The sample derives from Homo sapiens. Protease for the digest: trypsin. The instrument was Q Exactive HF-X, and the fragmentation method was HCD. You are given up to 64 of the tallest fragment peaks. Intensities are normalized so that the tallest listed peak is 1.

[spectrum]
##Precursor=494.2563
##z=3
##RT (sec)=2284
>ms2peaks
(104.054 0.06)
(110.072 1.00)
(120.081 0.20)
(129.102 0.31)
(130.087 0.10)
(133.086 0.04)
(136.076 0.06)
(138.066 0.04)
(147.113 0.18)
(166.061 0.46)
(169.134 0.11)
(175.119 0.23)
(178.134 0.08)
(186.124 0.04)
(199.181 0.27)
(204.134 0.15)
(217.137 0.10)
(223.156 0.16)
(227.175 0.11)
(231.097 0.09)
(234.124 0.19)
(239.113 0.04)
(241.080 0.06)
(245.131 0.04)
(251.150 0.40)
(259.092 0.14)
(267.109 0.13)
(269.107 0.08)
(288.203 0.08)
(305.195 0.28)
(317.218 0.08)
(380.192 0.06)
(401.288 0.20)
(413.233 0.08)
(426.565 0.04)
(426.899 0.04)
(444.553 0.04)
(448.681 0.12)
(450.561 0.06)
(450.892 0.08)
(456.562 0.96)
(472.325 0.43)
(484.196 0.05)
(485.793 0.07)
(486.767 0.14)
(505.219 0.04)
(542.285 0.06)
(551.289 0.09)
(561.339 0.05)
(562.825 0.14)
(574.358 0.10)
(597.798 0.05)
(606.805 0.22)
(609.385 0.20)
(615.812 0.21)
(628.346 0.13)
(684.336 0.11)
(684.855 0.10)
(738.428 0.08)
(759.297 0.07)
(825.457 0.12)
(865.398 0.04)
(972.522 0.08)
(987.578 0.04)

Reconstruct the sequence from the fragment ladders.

The precursor has m/z 494.2563 and charge 3+, which gives a neutral mass of 1479.747 Da.

Beginning at water plus a proton (19.018), read the y ions from the C-terminus:
y1 175.119: +156.101 = R
y2 288.203: +113.084 = L/I
y3 401.288: +113.085 = L/I
y4 472.325: +71.037 = A
y5 609.385: +137.060 = H
y6 738.428: +129.043 = E
y7 825.457: +87.029 = S
y8 972.522: +147.065 = F
Subtracting the last y ion from MH+: 508.23 = a stretch of undetermined residues

b ladder as read from the N-terminus, with a proton (1.007) as the base:
b2 251.150: +250.143 = maybe H + L/I; order not shown
b3 380.192: +129.042 = E

b 380.192 plus y 972.522 differs from the neutral mass plus two protons by 129.05 = E

The steps fix [250.143]EEFSEHALLR, where a mass stands for residues that they leave open. L = Leu or Ile.

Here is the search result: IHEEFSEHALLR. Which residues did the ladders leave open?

Gap 250.143 -> IH (250.143)
The peptide's calculated mass is 1479.747 Da.

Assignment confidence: 99%
Annotation: imm. H at 110.072, imm. F at 120.081, y1 at 175.119, LL-CO internal at 199.181, a2 at 223.156, LL internal at 227.175, EE-CO internal at 231.097, HE-CO internal at 239.113, EE-H2O internal at 241.080, b2 at 251.150, EE internal at 259.092, HE internal at 267.109, y2 at 288.203, y5++ at 305.195, b3 at 380.192, y3 at 401.288, y7++ at 413.233, y11+++ at 456.562, y4 at 472.325, y8++ at 486.767, b8++ at 505.219, y9-H2O++ at 542.285, y9++ at 551.289, y10-H2O++ at 606.805, y5 at 609.385, y10++ at 615.812, y11++ at 684.336, y6 at 738.428, y7 at 825.457, y8 at 972.522